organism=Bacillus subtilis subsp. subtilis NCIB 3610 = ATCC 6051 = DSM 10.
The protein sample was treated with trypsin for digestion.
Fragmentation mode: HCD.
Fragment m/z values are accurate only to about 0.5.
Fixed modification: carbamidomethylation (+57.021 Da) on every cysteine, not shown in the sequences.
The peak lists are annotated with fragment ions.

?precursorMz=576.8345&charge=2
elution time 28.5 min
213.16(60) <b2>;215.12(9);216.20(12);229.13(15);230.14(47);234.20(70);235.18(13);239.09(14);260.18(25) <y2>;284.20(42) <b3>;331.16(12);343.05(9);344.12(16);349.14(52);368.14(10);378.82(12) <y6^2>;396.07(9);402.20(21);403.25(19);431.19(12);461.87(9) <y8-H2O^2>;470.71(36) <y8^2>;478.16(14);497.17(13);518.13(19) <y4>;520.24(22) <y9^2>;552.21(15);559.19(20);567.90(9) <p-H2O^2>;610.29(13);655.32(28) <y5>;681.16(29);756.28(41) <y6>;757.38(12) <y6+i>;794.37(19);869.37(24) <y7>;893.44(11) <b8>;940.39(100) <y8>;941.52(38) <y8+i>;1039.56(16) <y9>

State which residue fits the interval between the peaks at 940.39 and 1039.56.
The match is valine (V): gap 99.17, residue mass 99.07.

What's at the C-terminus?
K, that is, lysine.

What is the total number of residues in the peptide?
The peptide has 10 residues.

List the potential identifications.
* IVALTHEELK, very high

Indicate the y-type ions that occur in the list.
y2, y4, y5, y6, y7, y8 and y9.

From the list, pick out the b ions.
b2, b3 and b8.